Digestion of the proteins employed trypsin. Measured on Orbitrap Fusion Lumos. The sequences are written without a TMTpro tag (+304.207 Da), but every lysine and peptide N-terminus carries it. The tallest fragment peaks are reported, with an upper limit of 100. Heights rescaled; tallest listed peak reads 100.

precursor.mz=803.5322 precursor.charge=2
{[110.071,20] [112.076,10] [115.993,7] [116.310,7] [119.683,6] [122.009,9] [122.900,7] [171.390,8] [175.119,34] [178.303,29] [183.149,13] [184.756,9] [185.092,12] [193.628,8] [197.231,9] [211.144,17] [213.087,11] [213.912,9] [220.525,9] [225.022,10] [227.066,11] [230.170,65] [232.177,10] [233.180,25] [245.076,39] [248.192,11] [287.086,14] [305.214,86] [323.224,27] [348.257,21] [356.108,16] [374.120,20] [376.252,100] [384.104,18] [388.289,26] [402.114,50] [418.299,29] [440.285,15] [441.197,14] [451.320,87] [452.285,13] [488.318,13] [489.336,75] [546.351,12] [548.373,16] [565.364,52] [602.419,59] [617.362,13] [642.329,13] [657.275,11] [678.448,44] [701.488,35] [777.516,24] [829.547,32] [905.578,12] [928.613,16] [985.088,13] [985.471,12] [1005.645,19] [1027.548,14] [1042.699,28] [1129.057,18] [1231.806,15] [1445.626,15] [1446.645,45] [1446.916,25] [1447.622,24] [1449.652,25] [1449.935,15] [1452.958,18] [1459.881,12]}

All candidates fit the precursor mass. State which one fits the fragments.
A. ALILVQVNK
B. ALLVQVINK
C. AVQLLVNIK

B

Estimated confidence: secure, 99%
Labelled peaks:
whole tag: 305.214
a1: 348.257
b1: 376.252
internal LVQV: 440.285
y1: 451.320
b2: 489.336
y2: 565.364
b3: 602.419
y3: 678.448
b4: 701.488
y4: 777.516
b5: 829.547
y5: 905.578
b6: 928.613